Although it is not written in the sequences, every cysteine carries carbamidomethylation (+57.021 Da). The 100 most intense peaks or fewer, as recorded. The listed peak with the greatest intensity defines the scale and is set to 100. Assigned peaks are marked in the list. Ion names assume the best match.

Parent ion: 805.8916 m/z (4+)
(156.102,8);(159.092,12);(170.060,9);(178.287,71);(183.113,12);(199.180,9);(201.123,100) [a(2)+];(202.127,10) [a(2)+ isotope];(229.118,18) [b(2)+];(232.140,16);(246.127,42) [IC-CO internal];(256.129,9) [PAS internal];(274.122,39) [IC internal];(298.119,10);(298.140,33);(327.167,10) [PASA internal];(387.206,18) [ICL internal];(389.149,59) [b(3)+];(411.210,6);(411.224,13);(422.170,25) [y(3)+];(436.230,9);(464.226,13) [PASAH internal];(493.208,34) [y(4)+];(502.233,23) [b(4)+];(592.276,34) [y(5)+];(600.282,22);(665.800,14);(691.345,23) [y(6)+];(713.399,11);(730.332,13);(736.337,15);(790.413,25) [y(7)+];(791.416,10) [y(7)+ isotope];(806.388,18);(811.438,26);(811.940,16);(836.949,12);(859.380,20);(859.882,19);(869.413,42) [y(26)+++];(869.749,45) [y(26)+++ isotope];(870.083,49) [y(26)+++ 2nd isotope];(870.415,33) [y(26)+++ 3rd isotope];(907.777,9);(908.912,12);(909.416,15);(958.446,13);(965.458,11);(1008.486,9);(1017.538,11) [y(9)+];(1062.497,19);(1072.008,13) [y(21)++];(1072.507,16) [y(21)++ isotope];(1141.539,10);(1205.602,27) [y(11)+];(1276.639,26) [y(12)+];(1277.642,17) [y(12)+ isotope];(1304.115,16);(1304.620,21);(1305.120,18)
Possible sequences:
1) DICLIPASAHGTNPASAHMAGMQVVVVACDK 0.90
Elemental formula: C135H222N40O43S4; Calculated mass: 3219.5297 Da; Precursor error: +2.3 ppm; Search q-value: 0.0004; Source protein: Glycine dehydrogenase (decarboxylating) (gcvP, Q8XD33); Residues: 596-626; Precursor neutral mass: 3219.537 Da; Order taken from the database: D1-I2, P6-H10, G11-M19, G21-M22, Q23-V24, C29-K31

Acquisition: Species of origin: Escherichia coli. Recorded for this sample: run type: fraction series; strain: K12; material: affinity pull-down eluate from cell lysate; genotype: SPA-tagged nusG; treatment: anti-FLAG pull-down, bait NusG; extract: sulfo-SDA crosslinked tryptic peptides, peptide size exclusion fraction; fraction: SEC fraction 06. Protease for the digest: trypsin. Instrument | Orbitrap Fusion Lumos.